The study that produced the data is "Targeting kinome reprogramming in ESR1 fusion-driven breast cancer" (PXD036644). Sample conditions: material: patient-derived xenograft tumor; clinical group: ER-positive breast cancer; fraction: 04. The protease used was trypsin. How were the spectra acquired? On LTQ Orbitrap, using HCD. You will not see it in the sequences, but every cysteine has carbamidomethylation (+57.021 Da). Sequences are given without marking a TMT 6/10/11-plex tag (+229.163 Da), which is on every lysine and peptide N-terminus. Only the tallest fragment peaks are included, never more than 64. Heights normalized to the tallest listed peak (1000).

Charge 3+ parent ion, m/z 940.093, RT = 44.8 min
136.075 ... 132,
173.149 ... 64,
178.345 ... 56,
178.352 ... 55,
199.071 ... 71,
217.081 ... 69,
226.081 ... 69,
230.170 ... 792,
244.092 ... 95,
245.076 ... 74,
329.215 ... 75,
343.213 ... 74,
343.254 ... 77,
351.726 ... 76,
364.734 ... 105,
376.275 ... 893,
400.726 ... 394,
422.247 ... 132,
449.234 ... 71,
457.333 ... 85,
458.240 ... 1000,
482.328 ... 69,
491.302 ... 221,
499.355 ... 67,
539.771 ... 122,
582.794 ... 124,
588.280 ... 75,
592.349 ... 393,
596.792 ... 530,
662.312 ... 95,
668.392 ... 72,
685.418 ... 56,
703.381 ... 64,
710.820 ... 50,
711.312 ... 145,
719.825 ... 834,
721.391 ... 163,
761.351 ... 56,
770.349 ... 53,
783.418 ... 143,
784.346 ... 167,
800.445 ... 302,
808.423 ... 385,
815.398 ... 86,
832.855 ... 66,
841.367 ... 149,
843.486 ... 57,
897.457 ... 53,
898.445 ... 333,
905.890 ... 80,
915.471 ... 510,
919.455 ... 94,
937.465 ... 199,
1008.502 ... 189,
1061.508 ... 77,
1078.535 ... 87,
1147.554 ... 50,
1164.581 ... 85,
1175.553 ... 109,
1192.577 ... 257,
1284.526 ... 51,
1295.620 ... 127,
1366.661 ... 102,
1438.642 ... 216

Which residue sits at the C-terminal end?
It is lysine (K).

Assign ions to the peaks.
- imm Y, 136.075
- internal-ES-H2O, 199.071
- internal-ES, 217.081
- internal-EN-H2O, 226.081
- tag ion, 230.170
- internal-EN, 244.092
- internal-ED, 245.076
- b4++, 343.213
- b1, 343.254
- y1, 376.275
- b5++, 400.726
- b6-H2O++, 449.234
- b6++, 458.240
- b2-NH3, 482.328
- y2, 491.302
- b2, 499.355
- b7++, 539.771
- b8-NH3++, 588.280
- y3, 592.349
- b8++, 596.792
- b9++, 662.312
- b4-NH3, 668.392
- b4, 685.418
- y4-H2O, 703.381
- b10-H2O++, 710.820
- b10-NH3++, 711.312
- b10++, 719.825
- y4, 721.391
- b5-NH3, 783.418
- b11++, 784.346
- b5, 800.445
- y5, 808.423
- b12-NH3++, 832.855
- b12++, 841.367
- b6-H2O, 897.457
- b6-NH3, 898.445
- b13++, 905.890
- b6, 915.471
- y6-H2O, 919.455
- y6, 937.465
- y7, 1008.502
- b7-NH3, 1061.508
- b7, 1078.535
- a8, 1164.581
- b8-NH3, 1175.553
- b8, 1192.577
- b10, 1438.642

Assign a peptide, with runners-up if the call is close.
LRGEDDYNMDENEAESETDK, probability 0.99

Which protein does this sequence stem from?
Golgi membrane protein 1 (GOLM1, Q8NBJ4, Homo sapiens), residues 345 to 364.

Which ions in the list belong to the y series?
y1, y2, y3, y4, y5, y6 and y7.

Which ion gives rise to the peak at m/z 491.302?
m/z: 491.302 | Ion: y2 | Description: the last 2 residues (DK), charge 1+